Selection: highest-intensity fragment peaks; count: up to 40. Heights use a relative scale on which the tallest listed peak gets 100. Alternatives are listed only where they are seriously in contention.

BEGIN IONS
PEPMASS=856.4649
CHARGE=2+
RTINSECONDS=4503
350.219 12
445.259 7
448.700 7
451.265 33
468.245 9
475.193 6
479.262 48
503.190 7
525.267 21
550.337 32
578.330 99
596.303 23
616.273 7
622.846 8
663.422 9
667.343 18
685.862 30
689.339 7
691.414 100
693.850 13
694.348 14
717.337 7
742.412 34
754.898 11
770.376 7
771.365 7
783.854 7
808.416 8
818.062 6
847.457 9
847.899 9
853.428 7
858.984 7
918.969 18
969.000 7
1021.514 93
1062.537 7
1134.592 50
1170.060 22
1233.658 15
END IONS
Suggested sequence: LDLHVLPAWAAGYTGK 0.99
Calculated monoisotopic mass: 1710.9093 Da
Mass error: +3.4 ppm
Share of listed intensity explained: 79%
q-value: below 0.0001
Precursor neutral mass: 1710.915 Da
Ion assignments: b_6 (691.414); b_5 (578.330); y_10 (1021.514); y_11 (1134.592); b_4 (479.262); y_14^2+ (742.412); a_4 (451.265); a_5 (550.337); y_13^2+ (685.862); y_6 (596.303); y_5 (525.267); y_7 (667.343); y_12 (1233.658); LHV internal (350.219); b_14^2+ (754.898); a_6 (663.422); y_4 (468.245); prec-H2O^2+ (847.457); b_12^2+ (622.846); y_8 (853.428)

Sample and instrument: Sample species: Adineta vaga. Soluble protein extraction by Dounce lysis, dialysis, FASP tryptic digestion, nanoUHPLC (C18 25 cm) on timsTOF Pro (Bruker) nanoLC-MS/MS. The sample was digested using trypsin. These spectra were measured on timsTOF Pro.